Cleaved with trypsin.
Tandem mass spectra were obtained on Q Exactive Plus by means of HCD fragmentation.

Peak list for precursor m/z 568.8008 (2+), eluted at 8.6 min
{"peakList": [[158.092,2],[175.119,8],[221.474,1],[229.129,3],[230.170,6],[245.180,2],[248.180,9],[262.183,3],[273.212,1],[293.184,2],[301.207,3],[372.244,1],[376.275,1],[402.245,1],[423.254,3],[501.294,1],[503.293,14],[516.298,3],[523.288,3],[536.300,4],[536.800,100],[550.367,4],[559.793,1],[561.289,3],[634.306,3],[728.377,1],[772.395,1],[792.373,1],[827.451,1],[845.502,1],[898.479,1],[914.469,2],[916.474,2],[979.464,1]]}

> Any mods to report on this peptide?
Yes. What should be reported: a TMT 6/10/11-plex tag on the N-terminus and oxidation on M3.

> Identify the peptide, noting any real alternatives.
[TMT6plex]-AAM[Oxidation]DTGVAR
Match probability: 99%

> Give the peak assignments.
158.092 = y1-NH3 | 175.119 = y1 | 229.129 = y2-NH3 | 230.170 = intact tag | 273.212 = a1 | 301.207 = b1 | 372.244 = b2 | 402.245 = y4 | 503.293 = y5 | 536.800 = p-CH4SO^2+ | 559.793 = p-H2O^2+ | 634.306 = b4 | 728.377 = b6-CH4SO | 772.395 = y8-CH4SO | 792.373 = b6 | 898.479 = b8-CH4SO